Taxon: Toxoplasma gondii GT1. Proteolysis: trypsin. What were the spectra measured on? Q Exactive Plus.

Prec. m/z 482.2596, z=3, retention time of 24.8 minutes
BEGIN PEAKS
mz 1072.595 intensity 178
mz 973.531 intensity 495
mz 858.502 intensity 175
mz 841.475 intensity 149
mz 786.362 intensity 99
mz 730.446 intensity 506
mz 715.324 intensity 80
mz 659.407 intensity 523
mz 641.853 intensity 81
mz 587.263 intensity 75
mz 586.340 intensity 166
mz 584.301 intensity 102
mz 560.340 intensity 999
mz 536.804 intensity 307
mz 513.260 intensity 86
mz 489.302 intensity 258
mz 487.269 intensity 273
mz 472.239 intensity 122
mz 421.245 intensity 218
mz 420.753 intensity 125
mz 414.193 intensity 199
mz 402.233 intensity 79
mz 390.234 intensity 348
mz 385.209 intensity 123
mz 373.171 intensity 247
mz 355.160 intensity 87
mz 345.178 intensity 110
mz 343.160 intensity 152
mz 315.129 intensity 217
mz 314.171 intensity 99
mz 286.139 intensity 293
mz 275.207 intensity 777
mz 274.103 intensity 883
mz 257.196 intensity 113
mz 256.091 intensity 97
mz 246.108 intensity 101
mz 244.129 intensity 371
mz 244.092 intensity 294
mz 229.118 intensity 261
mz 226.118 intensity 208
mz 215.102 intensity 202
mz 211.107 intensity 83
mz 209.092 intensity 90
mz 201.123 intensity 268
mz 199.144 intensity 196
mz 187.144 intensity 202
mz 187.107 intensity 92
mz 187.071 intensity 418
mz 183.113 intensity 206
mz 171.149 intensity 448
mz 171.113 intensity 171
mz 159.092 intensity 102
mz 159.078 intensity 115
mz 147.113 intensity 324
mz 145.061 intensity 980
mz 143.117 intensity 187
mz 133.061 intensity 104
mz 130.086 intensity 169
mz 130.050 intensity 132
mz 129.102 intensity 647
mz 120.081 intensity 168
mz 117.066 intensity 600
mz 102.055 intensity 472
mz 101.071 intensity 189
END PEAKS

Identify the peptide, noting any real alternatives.
SGEVVDQAVAVDKK
Est. probability: 0.99

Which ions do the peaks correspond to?
- 560.34: y5
- 145.06: b2
- 274.10: b3
- 275.21: y2
- 129.10: y1-H2O
- 117.07: a2
- 659.41: y6
- 730.45: y7
- 973.53: y9
- 102.06: immonium E
- 171.15: internal-VV-CO
- 187.07: internal-GE
- 244.13: internal-DK
- 390.23: y3
- 147.11: y1
- 536.80: y10++
- 244.09: internal-DQ
- 286.14: internal-GEV
- 487.27: y9++
- 201.12: internal-EV-CO
- 229.12: internal-EV
- 489.30: y4
- 373.17: b4
- 421.25: y8-NH3++
- 315.13: internal-DQA
- 215.10: internal-VD
- 199.14: internal-VV
- 101.07: immonium Q
- 143.12: internal-AV-CO
- 1072.60: y10
- 858.50: y8
- 171.11: internal-AV
- 130.09: y1-NH3
- 586.34: y11++
- 343.16: internal-VDQ
- 841.48: y8-NH3
- 420.75: y8-H2O++
- 385.21: internal-GEVV
- 472.24: b5
- 159.08: internal-GE-CO
- 257.20: y2-H2O
- 345.18: a4
- 246.11: a3
- 314.17: internal-VVD
- 786.36: b8
- 256.09: b3-H2O
- 187.11: y3-NH3++
- 355.16: b4-H2O
- 211.11: internal-EV-H2O
- 641.85: y12-H2O++
- 715.32: b7
- 587.26: b6

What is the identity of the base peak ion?
At m/z 560.340: y5, corresponding to the last 5 residues (AVDKK), charge 1+.

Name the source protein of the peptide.
serine--tRNA ligase (TGGT1_251690, S7WG10), residues 29 to 42.

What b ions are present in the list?
b2, b3, b4, b5, b6, b7 and b8.